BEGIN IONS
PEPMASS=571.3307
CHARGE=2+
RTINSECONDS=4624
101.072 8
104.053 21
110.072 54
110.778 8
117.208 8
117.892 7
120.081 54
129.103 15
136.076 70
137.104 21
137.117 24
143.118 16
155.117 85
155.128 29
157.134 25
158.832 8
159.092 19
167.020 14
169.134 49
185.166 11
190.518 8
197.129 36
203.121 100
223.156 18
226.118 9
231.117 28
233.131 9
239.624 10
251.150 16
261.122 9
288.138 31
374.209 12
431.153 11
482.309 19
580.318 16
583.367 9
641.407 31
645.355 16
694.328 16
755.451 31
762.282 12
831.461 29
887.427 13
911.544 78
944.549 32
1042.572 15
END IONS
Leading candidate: VMGVNPYILK(+8) [0.99]
Formula: C47[13C]6H88N10[15N]2O13S
Explained intensity: 41%
Observed mass: 1140.647 Da
Assigned peaks:
104.053  immonium M
136.076  immonium Y
137.117  y1-18
155.128  y1
203.121  a2
231.117  b2
288.138  b3
374.209  internal-PYI
641.407  y5
755.451  y6
911.544  y8
1042.572  y9

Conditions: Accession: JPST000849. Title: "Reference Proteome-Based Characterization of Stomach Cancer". The sample under study is from Homo sapiens. Recorded for this sample: strain: SNU-1; material: cells; health: stomach cancer; fraction: fraction 7. For digestion, trypsin was used. Fragmentation was carried out by HCD, with Q Exactive as the instrument.